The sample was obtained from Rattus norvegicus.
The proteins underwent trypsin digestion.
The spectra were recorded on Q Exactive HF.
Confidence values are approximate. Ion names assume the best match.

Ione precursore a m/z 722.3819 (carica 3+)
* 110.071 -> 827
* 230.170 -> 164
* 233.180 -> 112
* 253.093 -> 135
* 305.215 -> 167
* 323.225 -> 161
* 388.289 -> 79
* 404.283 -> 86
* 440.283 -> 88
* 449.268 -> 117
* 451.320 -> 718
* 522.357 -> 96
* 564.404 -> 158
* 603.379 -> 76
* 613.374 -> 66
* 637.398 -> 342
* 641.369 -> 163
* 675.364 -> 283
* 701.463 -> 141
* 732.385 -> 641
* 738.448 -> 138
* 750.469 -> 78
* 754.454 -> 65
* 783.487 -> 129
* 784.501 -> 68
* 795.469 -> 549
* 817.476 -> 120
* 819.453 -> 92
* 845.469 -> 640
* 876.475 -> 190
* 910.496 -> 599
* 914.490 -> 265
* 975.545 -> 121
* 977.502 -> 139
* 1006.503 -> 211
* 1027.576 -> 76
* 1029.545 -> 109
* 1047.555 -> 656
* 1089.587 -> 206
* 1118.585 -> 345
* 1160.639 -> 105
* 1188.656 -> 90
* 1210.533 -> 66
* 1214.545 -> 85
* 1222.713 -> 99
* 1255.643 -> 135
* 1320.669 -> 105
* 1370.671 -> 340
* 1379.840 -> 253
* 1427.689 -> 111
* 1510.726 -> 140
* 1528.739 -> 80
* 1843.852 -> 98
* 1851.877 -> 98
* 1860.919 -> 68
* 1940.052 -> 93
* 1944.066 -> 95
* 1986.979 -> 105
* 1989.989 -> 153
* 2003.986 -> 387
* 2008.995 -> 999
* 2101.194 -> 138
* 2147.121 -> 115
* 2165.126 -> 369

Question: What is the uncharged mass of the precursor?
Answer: Evaluating 3 × (m/z − 1.00728) gives 2164.124 Da.

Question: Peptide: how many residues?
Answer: The peptide has 14 residues.

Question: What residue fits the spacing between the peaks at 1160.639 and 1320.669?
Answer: With a residue mass of 160.031, cysteine (C) with carbamidomethylation matches the gap of 160.030.

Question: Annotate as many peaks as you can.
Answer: y1 +K[TMTpro] = 451.320; y2 +W = 637.398; y3 +T = 738.448; y4 +G = 795.469; y5 +D = 910.496; y6 +H = 1047.555; y7 +I = 1160.639; y8 +C[Carbamidomethyl] = 1320.669; b2 +[TMTpro]-SG = 449.268; b4 +PE = 675.364; b5 +G = 732.385; b6 +L = 845.469; b8 +C[Carbamidomethyl]I = 1118.585; b9 +H = 1255.643; b10 +D = 1370.671; b11 +G = 1427.689; b12 +T = 1528.739; y6-H2O = 1029.545; b12-H2O = 1510.726; a6 = 817.476; prec = 2165.126; HD internal = 253.093; H immonium = 110.071; cleaved tag = 305.215

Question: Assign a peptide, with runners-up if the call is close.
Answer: [TMTpro]-SGPEGLC[Carbamidomethyl]IHDGTWK[TMTpro], probability 99%

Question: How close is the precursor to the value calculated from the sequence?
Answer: The theoretical m/z is 722.3817, which gives an error of +0.3 ppm.

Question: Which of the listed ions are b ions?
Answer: b2, b4, b5, b6, b8, b9, b10, b11 and b12.

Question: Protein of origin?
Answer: Saccharopine dehydrogenase-like oxidoreductase (Sccpdh, Q6AY30), residues 185 to 198.

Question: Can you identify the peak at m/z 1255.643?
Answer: The peak at m/z 1255.643 comes from b9, that is, the first 9 residues (SGPEGLCIH), charge 1+.